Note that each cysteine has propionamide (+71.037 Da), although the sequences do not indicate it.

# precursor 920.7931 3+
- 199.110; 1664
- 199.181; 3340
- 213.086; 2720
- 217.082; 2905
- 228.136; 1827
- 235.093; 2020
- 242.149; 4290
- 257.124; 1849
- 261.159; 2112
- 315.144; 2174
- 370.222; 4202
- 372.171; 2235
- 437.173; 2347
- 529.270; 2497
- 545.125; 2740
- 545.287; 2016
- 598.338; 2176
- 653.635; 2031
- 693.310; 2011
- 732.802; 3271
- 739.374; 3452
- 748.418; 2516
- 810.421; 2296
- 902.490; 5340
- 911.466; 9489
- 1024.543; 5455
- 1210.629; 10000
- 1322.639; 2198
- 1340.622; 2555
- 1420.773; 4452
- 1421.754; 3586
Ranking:
1. EKDNPAWWQGQPIWLTAMYQGLK - 90%
Modified residues: none
Elemental formula: C129H186N32O34S
Monoisotopic mass: 2759.3530 Da
Precursor error: +1.6 ppm
Share of listed intensity explained: 37%
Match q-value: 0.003
Species: Bos taurus
Observed mass: 2759.357 Da
Order not fixed by the main ion series: E1-Q11, P12-I13, M18-K23
Peak labels: y6 at 739.374 | y7 +A at 810.421 | y8 +T at 911.466 | y9 +L at 1024.543 | y10 +W at 1210.629 | y12 +PI at 1420.773 | b11 at 1340.622

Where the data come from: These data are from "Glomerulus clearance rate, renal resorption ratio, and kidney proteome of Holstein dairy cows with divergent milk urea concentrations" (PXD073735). The biological material was derived from Bos taurus. Experimental condition: strain: German Holstein; material: kidney cortex and medulla; medium: total mixed ration, 15% crude protein. Peptides were generated by digestion with trypsin. Source instrument: Q Exactive HF.